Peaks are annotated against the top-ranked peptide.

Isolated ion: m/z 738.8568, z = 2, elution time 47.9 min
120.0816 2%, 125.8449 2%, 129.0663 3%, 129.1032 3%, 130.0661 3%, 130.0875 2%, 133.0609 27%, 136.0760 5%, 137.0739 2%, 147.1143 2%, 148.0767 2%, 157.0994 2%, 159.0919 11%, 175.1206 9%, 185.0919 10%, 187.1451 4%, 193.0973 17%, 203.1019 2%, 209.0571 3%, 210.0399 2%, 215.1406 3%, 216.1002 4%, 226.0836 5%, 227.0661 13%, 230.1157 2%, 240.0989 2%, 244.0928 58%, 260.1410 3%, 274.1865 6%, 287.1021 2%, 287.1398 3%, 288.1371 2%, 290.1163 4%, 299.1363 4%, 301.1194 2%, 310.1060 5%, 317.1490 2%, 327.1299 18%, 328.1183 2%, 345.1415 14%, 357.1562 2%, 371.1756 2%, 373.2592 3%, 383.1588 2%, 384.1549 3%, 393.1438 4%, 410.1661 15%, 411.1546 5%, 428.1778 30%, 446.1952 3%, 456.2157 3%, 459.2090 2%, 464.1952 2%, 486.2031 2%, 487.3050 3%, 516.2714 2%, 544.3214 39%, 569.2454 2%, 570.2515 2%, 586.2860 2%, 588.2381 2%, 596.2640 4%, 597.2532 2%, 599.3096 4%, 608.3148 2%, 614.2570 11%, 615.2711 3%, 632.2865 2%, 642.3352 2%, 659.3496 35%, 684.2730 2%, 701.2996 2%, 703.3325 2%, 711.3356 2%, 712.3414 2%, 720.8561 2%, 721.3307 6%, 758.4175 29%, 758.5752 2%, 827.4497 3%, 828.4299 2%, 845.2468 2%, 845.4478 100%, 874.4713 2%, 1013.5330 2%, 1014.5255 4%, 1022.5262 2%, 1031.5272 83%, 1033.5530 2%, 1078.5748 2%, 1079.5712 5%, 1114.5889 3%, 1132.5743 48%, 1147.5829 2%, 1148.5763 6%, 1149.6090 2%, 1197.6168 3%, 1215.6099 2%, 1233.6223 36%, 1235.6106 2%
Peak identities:
  175.1206 y1
  274.1865 y2
  373.2592 y3
  487.3050 y4
  544.3214 y5
  659.3496 y6
  758.4175 y7
  845.4478 y8
  1031.5272 y9
  516.2714 y9²⁺
  1132.5743 y10
  1233.6223 y11
  244.0928 b2
  345.1415 b3
  446.1952 b4
  827.4497 y8-H2O
  828.4299 y8-NH3
  1013.5330 y9-H2O
  1215.6099 y11-H2O
  608.3148 y11-H2O²⁺
  226.0836 b2-H2O
  227.0661 b2-NH3
  327.1299 b3-H2O
  328.1183 b3-NH3
  428.1778 b4-H2O
  614.2570 b5-H2O
  701.2996 b6-H2O
  216.1002 a2
  317.1490 a3
  185.0919 internal TT-H2O
  203.1019 internal TT
  230.1157 internal QT
  260.1410 internal TW-CO
  288.1371 internal TW
  159.0919 W immonium
Shortlist:
#1 DQTTWSVDGNVVR (near certain, 99%)
Mods: none; Formula: C62H97N19O23; Theoretical neutral mass: 1475.7005 Da; Precursor error: -1.0 ppm; Matched intensity: 73%; Species: Aspergillus oryzae

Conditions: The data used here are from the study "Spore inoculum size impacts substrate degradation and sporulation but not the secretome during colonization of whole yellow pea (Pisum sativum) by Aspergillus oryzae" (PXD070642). Organisms in this study: Lathyrus oleraceus and Aspergillus oryzae RIB40. Conditions of this sample: material: aqueous extract of colonized pea; time: 7 days; medium: whole yellow pea (solid-state fermentation). The digest was prepared with trypsin. Which instrument? Orbitrap Exploris 480.